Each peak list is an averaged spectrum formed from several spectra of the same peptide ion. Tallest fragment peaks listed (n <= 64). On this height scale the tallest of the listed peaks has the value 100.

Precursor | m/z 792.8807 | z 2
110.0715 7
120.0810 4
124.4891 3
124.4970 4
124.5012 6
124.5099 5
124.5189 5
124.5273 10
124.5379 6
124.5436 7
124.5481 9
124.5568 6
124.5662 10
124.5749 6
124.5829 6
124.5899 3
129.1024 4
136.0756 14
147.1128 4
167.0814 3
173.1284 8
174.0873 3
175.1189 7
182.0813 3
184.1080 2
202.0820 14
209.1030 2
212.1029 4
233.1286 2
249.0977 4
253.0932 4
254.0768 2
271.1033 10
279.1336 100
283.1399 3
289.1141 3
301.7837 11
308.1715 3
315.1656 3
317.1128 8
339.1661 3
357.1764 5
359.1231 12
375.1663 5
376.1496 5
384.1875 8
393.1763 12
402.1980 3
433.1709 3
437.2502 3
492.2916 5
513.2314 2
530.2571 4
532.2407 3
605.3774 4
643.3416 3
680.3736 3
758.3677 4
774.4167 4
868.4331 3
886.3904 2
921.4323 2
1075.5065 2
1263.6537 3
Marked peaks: 136.0756 imm. Y | 174.0873 a2 | 182.0813 y1 | 184.1080 NP-CO internal | 202.0820 b2 | 212.1029 NP internal | 271.1033 b3-H2O | 279.1336 y2 | 289.1141 b3 | 315.1656 TVN internal | 357.1764 QLD internal | 375.1663 y3-H2O | 376.1496 y3-NH3 | 384.1875 b4-H2O | 393.1763 y3 | 402.1980 b4 | 513.2314 b5-NH3 | 530.2571 b5 | 643.3416 b6 | 758.3677 b7 | 921.4323 b8 | 1075.5065 b10-H2O
Proposed sequence: NSSLQLDYATVNPY, near certain
PTMs: none
Matched intensity: 51%
Bond coverage: 10 of 13
Order not shown by the fragments: N1-S2, A9-V11

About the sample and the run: Sample from Escherichia coli. Fragmentation was carried out by HCD.